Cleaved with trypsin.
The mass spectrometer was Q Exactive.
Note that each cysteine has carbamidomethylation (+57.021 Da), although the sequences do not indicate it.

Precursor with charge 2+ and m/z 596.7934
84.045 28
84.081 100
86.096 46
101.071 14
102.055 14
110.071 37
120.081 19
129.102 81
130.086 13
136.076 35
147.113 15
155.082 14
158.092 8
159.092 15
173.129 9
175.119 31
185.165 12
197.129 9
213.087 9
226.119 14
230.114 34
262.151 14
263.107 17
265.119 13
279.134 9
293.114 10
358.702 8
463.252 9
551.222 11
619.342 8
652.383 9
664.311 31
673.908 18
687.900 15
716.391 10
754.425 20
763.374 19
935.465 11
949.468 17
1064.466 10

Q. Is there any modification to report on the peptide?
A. No modification to report.

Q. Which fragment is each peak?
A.
y1+: 175.12
y2+: 262.15
y4+: 551.22
y5+: 664.31
y6+: 763.37
y7+: 949.47
y8+: 1064.47
y1-NH3+: 158.09
b2-H2O+: 226.12
immonium E-H2O: 84.05
immonium K-NH3: 84.08
immonium L/I: 86.10
immonium E: 102.06
immonium W: 159.09

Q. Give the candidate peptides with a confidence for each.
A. KDWVLCESR (confidence 99%)

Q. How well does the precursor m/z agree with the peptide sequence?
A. Calculation gives m/z 596.7926, hence an error of +1.3 ppm.

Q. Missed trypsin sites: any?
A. Missed cleavage count: 1; located after K1.

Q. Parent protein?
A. isoleucine--tRNA ligase (TGVEG_207640, A0A125YIP4), residues 403 to 411 (other genes whose proteins hold it: 1).